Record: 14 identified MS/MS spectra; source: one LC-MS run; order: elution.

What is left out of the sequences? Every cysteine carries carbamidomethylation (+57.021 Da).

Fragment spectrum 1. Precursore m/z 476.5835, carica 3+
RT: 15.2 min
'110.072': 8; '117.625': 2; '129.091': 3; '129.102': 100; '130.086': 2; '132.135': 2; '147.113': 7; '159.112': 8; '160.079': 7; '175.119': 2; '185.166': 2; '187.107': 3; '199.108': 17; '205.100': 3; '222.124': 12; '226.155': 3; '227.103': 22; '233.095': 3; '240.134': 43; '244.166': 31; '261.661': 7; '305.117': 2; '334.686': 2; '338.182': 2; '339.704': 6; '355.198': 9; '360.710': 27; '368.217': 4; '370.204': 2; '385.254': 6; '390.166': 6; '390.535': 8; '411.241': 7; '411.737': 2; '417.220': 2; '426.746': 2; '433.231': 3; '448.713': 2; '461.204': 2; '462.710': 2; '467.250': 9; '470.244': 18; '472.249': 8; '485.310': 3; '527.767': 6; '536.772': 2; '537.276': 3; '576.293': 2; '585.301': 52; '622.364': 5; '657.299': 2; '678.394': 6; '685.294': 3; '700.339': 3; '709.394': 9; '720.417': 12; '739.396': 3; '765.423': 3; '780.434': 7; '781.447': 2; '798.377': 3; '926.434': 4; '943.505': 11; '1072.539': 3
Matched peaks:
147.113 → y1+
244.166 → y2+
485.310 → y4+
622.364 → y5+
709.394 → y6+
780.434 → y7+
943.505 → y8+
472.249 → y8++
1072.539 → y9+
536.772 → y9++
585.301 → y10++
390.535 → y10+++
433.231 → y11+++
355.198 → b3+
129.102 → y1-H2O+
130.086 → y1-NH3+
226.155 → y2-H2O+
527.767 → y9-H2O++
576.293 → y10-H2O++
240.134 → b2-H2O+
700.339 → b6-H2O+
462.710 → b8-H2O++
470.244 → parent-H2O+++
199.108 → internal PE-CO
227.103 → internal PE
338.182 → internal SHI
390.166 → internal PEY
461.204 → internal PEYA
685.294 → internal PEYASH
110.072 → imm H
537.276 → y9++ iso1
Rank 1: EKPEYASHIQPK picked at isotope +1 (prob. 0.99)
Monoisotopic mass: 1425.7252 Da
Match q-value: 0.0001

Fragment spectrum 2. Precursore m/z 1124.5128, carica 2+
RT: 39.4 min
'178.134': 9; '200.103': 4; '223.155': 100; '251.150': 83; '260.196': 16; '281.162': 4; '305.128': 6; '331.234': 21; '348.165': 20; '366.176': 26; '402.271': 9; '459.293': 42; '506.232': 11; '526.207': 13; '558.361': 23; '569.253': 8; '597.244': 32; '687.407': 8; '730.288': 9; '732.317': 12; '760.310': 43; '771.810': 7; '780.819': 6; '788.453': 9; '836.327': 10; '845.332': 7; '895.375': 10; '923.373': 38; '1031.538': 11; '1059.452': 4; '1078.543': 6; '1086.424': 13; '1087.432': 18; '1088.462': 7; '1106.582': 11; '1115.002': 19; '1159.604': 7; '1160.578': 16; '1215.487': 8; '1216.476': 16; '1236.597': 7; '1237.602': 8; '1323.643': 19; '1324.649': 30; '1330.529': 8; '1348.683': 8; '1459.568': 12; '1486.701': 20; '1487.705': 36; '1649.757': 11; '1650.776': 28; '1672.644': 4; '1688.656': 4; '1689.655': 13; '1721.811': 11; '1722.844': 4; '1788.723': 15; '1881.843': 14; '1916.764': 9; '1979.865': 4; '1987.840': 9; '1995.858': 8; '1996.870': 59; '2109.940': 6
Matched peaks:
260.196 → y2+
331.234 → y3+
402.271 → y4+
459.293 → y5+
558.361 → y6+
687.407 → y7+
788.453 → y8+
1031.538 → y10+
1160.578 → y11+
1323.643 → y12+
1486.701 → y13+
1649.757 → y14+
1995.858 → y17+
251.150 → b2+
366.176 → b3+
526.207 → b4+
597.244 → b5+
760.310 → b6+
923.373 → b7+
1086.424 → b8+
1215.487 → b9+
1688.656 → b13+
348.165 → b3-H2O+
223.155 → a2+
569.253 → a5+
732.317 → a6+
895.375 → a7+
1115.002 → parent-NH3++
200.103 → internal GAA
1087.432 → b8+ iso1
1324.649 → y12+ iso1
1487.705 → y13+ iso1
1689.655 → b13+ iso1
1996.870 → y17+ iso1
Rank 1: HIDCAYYYENETEVGAAIK picked at isotope +2 (prob. 0.99)
Monoisotopic mass: 2244.9997 Da
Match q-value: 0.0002

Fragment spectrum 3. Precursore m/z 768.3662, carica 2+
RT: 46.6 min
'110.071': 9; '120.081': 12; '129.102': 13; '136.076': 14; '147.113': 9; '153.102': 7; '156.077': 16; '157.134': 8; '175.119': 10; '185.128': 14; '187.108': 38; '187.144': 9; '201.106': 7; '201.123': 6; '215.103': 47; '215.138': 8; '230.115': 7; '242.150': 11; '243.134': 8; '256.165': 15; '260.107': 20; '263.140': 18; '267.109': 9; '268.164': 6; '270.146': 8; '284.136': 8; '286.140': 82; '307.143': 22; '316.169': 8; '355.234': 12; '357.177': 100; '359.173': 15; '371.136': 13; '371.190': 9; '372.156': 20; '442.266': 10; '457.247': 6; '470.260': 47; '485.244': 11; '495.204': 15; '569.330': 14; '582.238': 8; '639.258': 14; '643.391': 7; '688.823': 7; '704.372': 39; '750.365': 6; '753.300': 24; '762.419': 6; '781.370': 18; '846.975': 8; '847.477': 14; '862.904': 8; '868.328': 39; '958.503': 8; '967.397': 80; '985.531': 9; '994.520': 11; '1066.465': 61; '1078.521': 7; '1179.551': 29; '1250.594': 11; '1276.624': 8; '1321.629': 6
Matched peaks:
147.113 → y1+
307.143 → y2+
495.204 → y4+
582.238 → y5+
639.258 → y6+
753.300 → y7+
868.328 → y8+
967.397 → y9+
1066.465 → y10+
1179.551 → y11+
1250.594 → y12+
1321.629 → y13+
215.103 → b2+
286.140 → b3+
357.177 → b4+
470.260 → b5+
569.330 → b6+
129.102 → y1-H2O+
187.108 → a2+
442.266 → a5+
157.134 → internal AL-CO
185.128 → internal AL
242.150 → internal VAA
256.165 → internal AAL
355.234 → internal VAAL
Rank 1: DVAALVVDNGSGMCK (prob. 0.99)
Monoisotopic mass: 1534.7120 Da
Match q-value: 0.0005

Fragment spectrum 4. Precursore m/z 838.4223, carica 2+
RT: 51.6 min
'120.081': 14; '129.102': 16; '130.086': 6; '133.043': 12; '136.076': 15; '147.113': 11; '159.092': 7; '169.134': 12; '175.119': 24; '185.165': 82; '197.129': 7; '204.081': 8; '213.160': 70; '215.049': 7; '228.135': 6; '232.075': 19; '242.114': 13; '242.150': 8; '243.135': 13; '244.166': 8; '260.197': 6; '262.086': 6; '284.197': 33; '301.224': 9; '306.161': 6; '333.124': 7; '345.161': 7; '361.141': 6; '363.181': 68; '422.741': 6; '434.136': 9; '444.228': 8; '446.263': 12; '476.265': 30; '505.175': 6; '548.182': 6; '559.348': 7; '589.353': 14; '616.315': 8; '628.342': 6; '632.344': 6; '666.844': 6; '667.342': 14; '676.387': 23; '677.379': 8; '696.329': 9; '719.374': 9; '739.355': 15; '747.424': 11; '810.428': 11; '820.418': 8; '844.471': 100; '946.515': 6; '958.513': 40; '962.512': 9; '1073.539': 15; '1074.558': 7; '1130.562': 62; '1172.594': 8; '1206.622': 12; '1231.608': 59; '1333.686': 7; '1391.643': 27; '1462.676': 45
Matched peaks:
175.119 → y1+
306.161 → y2+
363.181 → y3+
476.265 → y4+
589.353 → y5+
676.387 → y6+
747.424 → y7+
844.471 → y8+
422.741 → y8++
958.513 → y9+
1073.539 → y10+
1130.562 → y11+
1231.608 → y12+
616.315 → y12++
1391.643 → y13+
696.329 → y13++
1462.676 → y14+
213.160 → b2+
284.197 → b3+
444.228 → b4+
185.165 → a2+
204.081 → internal AC-CO
232.075 → internal AC
262.086 → internal CT
333.124 → internal ACT
345.161 → internal IAC
434.136 → internal CTGD
133.043 → imm C(cam)
Rank 1: VIACTGDNPASLIGMR picked at isotope +1 (prob. 0.99)
Monoisotopic mass: 1673.8229 Da
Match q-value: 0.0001

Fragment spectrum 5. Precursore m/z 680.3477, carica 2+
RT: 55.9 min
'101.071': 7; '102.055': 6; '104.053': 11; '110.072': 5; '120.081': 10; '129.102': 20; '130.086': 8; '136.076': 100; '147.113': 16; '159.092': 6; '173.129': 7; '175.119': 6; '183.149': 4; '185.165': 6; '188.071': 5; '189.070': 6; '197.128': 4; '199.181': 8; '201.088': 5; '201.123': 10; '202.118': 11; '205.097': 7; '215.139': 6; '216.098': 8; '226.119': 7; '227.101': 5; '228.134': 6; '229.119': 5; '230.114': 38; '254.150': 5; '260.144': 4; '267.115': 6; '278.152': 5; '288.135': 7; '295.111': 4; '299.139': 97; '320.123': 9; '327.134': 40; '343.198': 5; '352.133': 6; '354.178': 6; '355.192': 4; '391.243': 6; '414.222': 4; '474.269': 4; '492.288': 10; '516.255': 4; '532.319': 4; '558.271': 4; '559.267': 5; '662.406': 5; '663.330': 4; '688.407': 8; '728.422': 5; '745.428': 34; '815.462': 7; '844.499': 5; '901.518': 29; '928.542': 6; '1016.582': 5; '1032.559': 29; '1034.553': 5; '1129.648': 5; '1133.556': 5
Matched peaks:
147.113 → y1+
278.152 → y2+
492.288 → y4+
688.407 → y6+
745.428 → y7+
844.499 → y8+
901.518 → y9+
1032.559 → y10+
327.134 → b2+
129.102 → y1-H2O+
130.086 → y1-NH3+
260.144 → y2-H2O+
299.139 → a2+
173.129 → internal VT-CO
189.070 → internal MG
197.128 → internal PV
201.123 → internal VT
215.139 → internal TL
254.150 → internal VGP
267.115 → internal YM-CO
288.135 → internal MGV
295.111 → internal YM
352.133 → internal YMG
104.053 → imm M
136.076 → imm Y
Rank 1: YYMGVGPVTLMK picked at isotope +1 (prob. 0.98)
Monoisotopic mass: 1357.6774 Da
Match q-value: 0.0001

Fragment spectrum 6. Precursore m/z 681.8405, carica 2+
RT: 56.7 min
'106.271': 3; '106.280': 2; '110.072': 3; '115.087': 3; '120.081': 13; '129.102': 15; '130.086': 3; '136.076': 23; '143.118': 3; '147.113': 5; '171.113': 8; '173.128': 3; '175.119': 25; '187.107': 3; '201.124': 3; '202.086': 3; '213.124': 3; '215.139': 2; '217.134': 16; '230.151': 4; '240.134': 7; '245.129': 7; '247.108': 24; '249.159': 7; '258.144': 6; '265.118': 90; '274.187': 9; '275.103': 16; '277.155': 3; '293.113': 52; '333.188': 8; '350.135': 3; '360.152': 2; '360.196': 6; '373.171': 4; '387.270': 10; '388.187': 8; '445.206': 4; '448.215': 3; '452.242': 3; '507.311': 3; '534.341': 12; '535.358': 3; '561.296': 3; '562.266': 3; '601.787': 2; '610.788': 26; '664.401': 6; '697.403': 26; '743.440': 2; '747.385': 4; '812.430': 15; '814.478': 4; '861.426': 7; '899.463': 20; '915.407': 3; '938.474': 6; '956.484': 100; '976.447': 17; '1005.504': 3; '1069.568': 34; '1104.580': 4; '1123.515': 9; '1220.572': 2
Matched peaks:
175.119 → y1+
274.187 → y2+
387.270 → y3+
534.341 → y4+
697.403 → y5+
812.430 → y6+
899.463 → y7+
956.484 → y8+
1069.568 → y9+
293.113 → b2+
938.474 → y8-H2O+
275.103 → b2-H2O+
388.187 → b3-H2O+
445.206 → b4-H2O+
265.118 → a2+
143.118 → internal IG-CO
171.113 → internal IG
240.134 → internal IGS-H2O
249.159 → internal YI-CO
258.144 → internal IGS
277.155 → internal YI
373.171 → internal IGSD
120.081 → imm F
136.076 → imm Y
Rank 1: EYIGSDYFLVR picked at isotope +1 (prob. 0.99)
Monoisotopic mass: 1360.6663 Da
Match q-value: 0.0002

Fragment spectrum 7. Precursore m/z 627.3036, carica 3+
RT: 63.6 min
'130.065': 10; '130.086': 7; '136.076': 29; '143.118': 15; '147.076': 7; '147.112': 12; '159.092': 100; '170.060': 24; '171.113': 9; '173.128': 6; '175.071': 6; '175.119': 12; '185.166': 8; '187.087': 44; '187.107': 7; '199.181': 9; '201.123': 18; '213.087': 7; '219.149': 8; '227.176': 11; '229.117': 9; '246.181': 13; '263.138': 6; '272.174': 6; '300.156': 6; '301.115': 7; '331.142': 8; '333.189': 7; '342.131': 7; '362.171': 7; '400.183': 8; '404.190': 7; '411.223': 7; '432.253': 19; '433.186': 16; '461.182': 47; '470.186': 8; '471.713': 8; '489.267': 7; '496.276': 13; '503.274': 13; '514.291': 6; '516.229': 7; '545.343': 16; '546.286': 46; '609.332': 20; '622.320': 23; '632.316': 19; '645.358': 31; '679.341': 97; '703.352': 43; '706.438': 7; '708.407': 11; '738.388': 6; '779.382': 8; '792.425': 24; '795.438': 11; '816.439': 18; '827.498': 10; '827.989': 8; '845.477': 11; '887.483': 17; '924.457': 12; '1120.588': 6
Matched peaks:
147.112 → y1+
246.181 → y2+
432.253 → y4+
489.267 → y5+
546.286 → y6+
645.358 → y7+
845.477 → y9+
175.071 → b2+
130.086 → y1-NH3+
147.076 → a2+
301.115 → internal GGAD
342.131 → internal PDE
470.186 → internal PDEQ
159.092 → imm W
Rank 1: SSPDEQWGFSLVGGADVK picked at isotope +1 (prob. 0.90)
Monoisotopic mass: 1877.8796 Da
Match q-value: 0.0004

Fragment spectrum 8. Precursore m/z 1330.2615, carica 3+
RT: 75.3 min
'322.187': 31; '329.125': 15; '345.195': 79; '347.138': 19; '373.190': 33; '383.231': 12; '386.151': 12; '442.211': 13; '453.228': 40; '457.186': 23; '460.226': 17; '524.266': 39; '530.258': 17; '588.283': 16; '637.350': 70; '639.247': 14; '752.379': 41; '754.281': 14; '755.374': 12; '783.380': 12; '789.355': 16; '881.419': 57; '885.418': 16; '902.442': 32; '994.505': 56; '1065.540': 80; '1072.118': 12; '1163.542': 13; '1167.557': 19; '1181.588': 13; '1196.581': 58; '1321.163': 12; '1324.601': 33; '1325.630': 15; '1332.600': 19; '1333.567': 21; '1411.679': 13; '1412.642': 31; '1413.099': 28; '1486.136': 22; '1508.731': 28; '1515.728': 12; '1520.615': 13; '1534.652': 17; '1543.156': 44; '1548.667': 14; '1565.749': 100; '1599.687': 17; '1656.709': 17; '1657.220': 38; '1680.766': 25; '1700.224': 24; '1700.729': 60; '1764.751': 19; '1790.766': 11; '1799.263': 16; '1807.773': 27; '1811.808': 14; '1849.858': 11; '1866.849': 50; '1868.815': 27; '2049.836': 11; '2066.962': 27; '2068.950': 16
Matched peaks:
322.187 → y2+
453.228 → y3+
524.266 → y4+
637.350 → y5+
752.379 → y6+
881.419 → y7+
994.505 → y8+
1065.540 → y9+
1196.581 → y10+
1411.679 → y12+
1508.731 → y13+
1565.749 → y14+
783.380 → y14++
1680.766 → y15+
1866.849 → y17+
2066.962 → y19+
1332.600 → y25++
1486.136 → y27++
1543.156 → y28++
1599.687 → y29++
1656.709 → y30++
1700.224 → y31++
1807.773 → y33++
373.190 → b4+
460.226 → b5+
588.283 → b6+
789.355 → b8+
902.442 → b9+
1163.542 → b11+
1764.751 → b16+
1534.652 → y28-NH3++
1799.263 → y33-NH3++
442.211 → b5-H2O+
885.418 → b9-NH3+
345.195 → a4+
347.138 → internal SQM
1657.220 → y30++ iso1
1700.729 → y31++ iso1
Rank 1: MGAISQSNINFCGSHCGVSIGEDGPSQMALEDLAMFR picked at isotope +2 (prob. 0.99)
Monoisotopic mass: 3985.7525 Da
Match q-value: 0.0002

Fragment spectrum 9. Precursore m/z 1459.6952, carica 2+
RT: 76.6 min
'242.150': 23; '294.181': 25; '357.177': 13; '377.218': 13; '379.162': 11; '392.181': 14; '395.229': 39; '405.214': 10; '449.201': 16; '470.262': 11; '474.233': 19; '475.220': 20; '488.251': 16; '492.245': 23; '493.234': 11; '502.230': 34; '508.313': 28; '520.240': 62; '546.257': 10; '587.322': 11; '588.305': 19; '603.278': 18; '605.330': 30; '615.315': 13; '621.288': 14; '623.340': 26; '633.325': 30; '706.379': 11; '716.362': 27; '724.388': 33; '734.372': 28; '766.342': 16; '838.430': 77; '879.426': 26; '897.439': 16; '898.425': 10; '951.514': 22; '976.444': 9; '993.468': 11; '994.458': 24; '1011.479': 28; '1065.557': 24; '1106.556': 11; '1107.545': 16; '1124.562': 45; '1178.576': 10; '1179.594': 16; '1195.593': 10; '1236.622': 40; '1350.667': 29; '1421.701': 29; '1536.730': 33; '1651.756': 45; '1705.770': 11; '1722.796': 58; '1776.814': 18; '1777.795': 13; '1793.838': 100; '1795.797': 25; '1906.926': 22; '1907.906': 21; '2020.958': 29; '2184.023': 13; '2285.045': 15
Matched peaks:
294.181 → y2+
395.229 → y3+
508.313 → y4+
623.340 → y5+
724.388 → y6+
838.430 → y7+
951.514 → y8+
1065.557 → y9+
1179.594 → y10+
1236.622 → y11+
1350.667 → y12+
1421.701 → y13+
1536.730 → y14+
1651.756 → y15+
1722.796 → y16+
1793.838 → y17+
1906.926 → y18+
2020.958 → y19+
2184.023 → y20+
242.150 → b3+
405.214 → b4+
520.240 → b5+
633.325 → b6+
734.372 → b7+
897.439 → b8+
1011.479 → b9+
1124.562 → b10+
1195.593 → b11+
377.218 → y3-H2O+
605.330 → y5-H2O+
706.379 → y6-H2O+
1705.770 → y16-NH3+
1776.814 → y17-NH3+
502.230 → b5-H2O+
615.315 → b6-H2O+
716.362 → b7-H2O+
879.426 → b8-H2O+
993.468 → b9-H2O+
994.458 → b9-NH3+
1106.556 → b10-H2O+
1107.545 → b10-NH3+
1178.576 → b11-NH3+
492.245 → a5+
379.162 → internal TYN
392.181 → internal LYD
449.201 → internal GLYD
Rank 1: AGLYDITYNIAADDANGNNINTDLTFK picked at isotope +1 (prob. 0.99)
Monoisotopic mass: 2916.3777 Da
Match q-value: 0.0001

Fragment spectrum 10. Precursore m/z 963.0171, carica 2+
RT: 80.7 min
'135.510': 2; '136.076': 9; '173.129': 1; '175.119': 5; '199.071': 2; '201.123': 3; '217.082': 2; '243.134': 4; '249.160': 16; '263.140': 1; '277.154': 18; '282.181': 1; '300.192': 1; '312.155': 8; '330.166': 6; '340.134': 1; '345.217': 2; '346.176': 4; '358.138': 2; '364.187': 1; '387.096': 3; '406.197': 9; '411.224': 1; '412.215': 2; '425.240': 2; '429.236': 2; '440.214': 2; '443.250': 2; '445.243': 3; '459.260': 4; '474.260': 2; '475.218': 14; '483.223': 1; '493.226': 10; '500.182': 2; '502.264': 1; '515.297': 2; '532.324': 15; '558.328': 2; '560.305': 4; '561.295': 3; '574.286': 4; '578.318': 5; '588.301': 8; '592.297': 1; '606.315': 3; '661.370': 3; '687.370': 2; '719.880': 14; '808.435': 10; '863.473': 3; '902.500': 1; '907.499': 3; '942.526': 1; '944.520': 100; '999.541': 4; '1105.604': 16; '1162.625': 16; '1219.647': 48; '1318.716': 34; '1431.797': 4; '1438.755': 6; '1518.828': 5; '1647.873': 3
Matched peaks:
175.119 → y1+
532.324 → y4+
661.370 → y5+
808.435 → y6+
907.499 → y7+
1105.604 → y9+
1162.625 → y10+
1219.647 → y11+
1318.716 → y12+
1431.797 → y13+
1518.828 → y14+
1647.873 → y15+
277.154 → b2+
406.197 → b3+
493.226 → b4+
606.315 → b5+
515.297 → y4-NH3+
475.218 → b4-H2O+
588.301 → b5-H2O+
687.370 → b6-H2O+
249.160 → a2+
578.318 → a5+
173.129 → internal SI-CO
199.071 → internal ES-H2O
201.123 → internal SI
217.082 → internal ES
243.134 → internal LE
282.181 → internal SIV-H2O
300.192 → internal SIV
312.155 → internal LES-H2O
330.166 → internal LES
429.236 → internal ESIV
443.250 → internal LESI
445.243 → internal PTVF
574.286 → internal PTVFE
136.076 → imm Y
Rank 1: YLESIVGGPTVFEPFLR picked at isotope +1 (prob. 0.99)
Monoisotopic mass: 1923.0142 Da
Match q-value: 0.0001

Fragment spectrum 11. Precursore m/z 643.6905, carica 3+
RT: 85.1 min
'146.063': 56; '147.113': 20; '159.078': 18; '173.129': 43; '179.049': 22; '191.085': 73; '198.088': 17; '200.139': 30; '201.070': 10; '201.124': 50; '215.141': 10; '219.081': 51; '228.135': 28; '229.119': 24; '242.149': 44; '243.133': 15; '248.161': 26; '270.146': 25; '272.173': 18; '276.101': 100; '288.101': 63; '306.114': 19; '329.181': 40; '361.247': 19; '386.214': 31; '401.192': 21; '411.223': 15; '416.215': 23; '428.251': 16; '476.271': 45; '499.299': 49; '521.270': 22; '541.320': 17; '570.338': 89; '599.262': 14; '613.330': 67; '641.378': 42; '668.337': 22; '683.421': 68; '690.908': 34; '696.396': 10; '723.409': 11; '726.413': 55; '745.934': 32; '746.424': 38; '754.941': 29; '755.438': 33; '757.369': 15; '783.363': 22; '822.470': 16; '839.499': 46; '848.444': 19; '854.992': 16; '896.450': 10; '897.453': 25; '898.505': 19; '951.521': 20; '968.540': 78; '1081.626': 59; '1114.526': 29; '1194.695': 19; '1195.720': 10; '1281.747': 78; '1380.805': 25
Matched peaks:
147.113 → y1+
248.161 → y2+
361.247 → y3+
476.271 → y4+
613.330 → y5+
726.413 → y6+
839.499 → y7+
968.540 → y8+
1081.626 → y9+
541.320 → y9++
1194.695 → y10+
1281.747 → y11+
641.378 → y11++
1380.805 → y12+
690.908 → y12++
754.941 → y13++
854.992 → y15++
570.338 → y15+++
898.505 → y16++
219.081 → b2+
306.114 → b3+
822.470 → y7-NH3+
951.521 → y8-NH3+
745.934 → y13-H2O++
746.424 → y13-NH3++
201.070 → b2-H2O+
288.101 → b3-H2O+
401.192 → b4-H2O+
191.085 → a2+
173.129 → internal SL-CO
200.139 → internal QV-CO
201.124 → internal SL
215.141 → internal LT
228.135 → internal QV
229.119 → internal DL
242.149 → internal LQ
243.133 → internal LE
329.181 → internal SLQ
416.215 → internal SSLQ
428.251 → internal SLQV
755.438 → y13++ iso1
Rank 1: MSSLQVSLLEIIHDLTK picked at isotope +2 (prob. 0.99)
Monoisotopic mass: 1926.0496 Da
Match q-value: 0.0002

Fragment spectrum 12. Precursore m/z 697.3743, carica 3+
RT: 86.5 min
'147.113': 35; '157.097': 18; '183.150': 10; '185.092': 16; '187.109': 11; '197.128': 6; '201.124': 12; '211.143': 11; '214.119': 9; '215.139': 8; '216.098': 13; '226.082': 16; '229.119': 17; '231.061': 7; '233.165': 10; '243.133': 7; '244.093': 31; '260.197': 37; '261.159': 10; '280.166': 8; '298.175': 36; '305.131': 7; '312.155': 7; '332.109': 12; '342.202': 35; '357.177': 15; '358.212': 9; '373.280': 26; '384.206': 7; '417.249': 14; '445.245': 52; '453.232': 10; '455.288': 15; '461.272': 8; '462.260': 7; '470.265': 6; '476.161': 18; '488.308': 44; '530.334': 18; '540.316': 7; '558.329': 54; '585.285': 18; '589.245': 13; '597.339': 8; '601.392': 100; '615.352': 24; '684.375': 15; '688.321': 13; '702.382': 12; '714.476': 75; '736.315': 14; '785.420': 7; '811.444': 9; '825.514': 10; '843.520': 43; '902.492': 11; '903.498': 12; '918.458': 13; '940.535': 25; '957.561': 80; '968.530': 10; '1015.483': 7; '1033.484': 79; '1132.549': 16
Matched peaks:
147.113 → y1+
260.197 → y2+
373.280 → y3+
488.308 → y4+
601.392 → y5+
714.476 → y6+
843.520 → y7+
957.561 → y8+
185.092 → b2+
298.175 → b3+
445.245 → b4+
558.329 → b5+
615.352 → b6+
702.382 → b7+
918.458 → b9+
1033.484 → b10+
1132.549 → b11+
825.514 → y7-H2O+
940.535 → y8-NH3+
280.166 → b3-H2O+
540.316 → b5-H2O+
597.339 → b6-H2O+
684.375 → b7-H2O+
785.420 → b8-H2O+
1015.483 → b10-H2O+
157.097 → a2+
417.249 → a4+
530.334 → a5+
183.150 → internal PI-CO
201.124 → internal LD-CO
211.143 → internal PI
214.119 → internal VN
215.139 → internal EI-CO
216.098 → internal NE-CO
226.082 → internal NE-H2O
229.119 → internal LD
231.061 → internal DD
233.165 → internal IF-CO
243.133 → internal EI
244.093 → internal NE
261.159 → internal IF
332.109 → internal TDD
342.202 → internal ILD
357.177 → internal NEI
358.212 → internal PIF
455.288 → internal ILDI
Rank 1: SPIFLGSTDDVNEILDIIK picked at isotope +1 (prob. 0.95)
Monoisotopic mass: 2088.0991 Da
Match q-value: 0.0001

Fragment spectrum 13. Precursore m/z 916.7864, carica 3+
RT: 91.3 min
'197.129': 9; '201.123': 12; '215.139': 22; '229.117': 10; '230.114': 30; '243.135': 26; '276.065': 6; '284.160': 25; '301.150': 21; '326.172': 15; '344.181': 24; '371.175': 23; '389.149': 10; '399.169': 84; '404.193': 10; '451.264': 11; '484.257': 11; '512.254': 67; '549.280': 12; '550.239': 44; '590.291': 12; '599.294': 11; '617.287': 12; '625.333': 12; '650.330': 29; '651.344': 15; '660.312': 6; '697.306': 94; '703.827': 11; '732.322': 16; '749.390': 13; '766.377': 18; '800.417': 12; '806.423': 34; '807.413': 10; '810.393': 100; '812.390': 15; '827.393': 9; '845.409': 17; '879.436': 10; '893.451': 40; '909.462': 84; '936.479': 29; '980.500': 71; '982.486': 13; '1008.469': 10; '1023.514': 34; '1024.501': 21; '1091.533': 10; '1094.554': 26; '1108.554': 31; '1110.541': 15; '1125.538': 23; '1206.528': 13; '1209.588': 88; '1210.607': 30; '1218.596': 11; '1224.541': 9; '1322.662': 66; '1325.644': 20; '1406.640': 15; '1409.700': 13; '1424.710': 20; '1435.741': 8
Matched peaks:
550.239 → y4+
697.306 → y5+
810.393 → y6+
909.462 → y7+
980.500 → y8+
1108.554 → y9+
1209.588 → y10+
1322.662 → y11+
1409.700 → y12+
243.135 → b2+
344.181 → b3+
617.287 → b5+
732.322 → b6+
845.409 → b7+
1008.469 → b8+
1224.541 → b10+
1091.533 → y9-NH3+
326.172 → b3-H2O+
599.294 → b5-H2O+
827.393 → b7-H2O+
1206.528 → b10-H2O+
1406.640 → b12-H2O+
215.139 → a2+
201.123 → internal LS
229.117 → internal DL
230.114 → internal TQ
276.065 → internal CD
301.150 → internal TQA
389.149 → internal LCD
Rank 1: LETLCDLYDTLSITQAVIFCNTR picked at isotope +2 (prob. 0.99)
Monoisotopic mass: 2745.3354 Da
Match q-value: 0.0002

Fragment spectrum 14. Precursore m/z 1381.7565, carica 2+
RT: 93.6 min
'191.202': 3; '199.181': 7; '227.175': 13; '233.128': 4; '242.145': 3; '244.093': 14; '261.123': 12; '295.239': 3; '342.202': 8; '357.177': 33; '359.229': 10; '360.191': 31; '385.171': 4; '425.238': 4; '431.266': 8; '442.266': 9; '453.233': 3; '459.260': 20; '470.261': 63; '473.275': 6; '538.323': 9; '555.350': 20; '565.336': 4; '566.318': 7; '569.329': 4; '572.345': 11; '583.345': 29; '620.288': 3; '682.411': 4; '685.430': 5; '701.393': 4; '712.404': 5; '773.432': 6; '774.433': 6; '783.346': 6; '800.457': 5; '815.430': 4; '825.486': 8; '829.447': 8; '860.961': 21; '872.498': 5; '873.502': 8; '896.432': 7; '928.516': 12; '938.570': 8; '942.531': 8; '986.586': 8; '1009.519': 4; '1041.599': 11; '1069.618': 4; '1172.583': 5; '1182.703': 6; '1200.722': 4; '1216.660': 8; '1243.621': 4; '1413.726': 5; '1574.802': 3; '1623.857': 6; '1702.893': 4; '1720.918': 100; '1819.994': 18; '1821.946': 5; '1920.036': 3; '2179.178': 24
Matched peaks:
620.288 → y5+
783.346 → y6+
896.432 → y7+
1009.519 → y8+
1172.583 → y9+
1243.621 → y10+
1413.726 → y12+
1623.857 → y14+
1720.918 → y15+
860.961 → y15++
1819.994 → y16+
2179.178 → y19+
227.175 → b2+
342.202 → b3+
470.261 → b4+
583.345 → b5+
942.531 → b8+
1041.599 → b9+
1702.893 → y15-H2O+
453.233 → b4-NH3+
565.336 → b5-H2O+
566.318 → b5-NH3+
199.181 → a2+
442.266 → a4+
555.350 → a5+
233.128 → internal PY-CO
244.093 → internal DQ
261.123 → internal PY
357.177 → internal LDQ
360.191 → internal PYV
459.260 → internal PYVV
473.275 → internal IPYV
Rank 1: ILDQIPYVVPPLGLAYIIYDQTEK picked at isotope +1 (prob. 0.99)
Monoisotopic mass: 2760.4990 Da
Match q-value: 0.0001

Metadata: Taxon: Psylliodes chrysocephalus. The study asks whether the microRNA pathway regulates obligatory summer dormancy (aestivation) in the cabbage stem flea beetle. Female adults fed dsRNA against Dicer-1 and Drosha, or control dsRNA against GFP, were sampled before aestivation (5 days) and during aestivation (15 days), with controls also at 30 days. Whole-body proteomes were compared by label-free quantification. Whole bodies of four females pooled, urea/thiourea extraction, chloroform/methanol precipitation, trypsin digestion in RapiGest, C18 StageTip cleanup; nano-LC reversed phase on Q Exactive HF, data-dependent top-10 HCD, label-free quantification in MaxQuant. The protease used was trypsin. The method of fragmentation was HCD.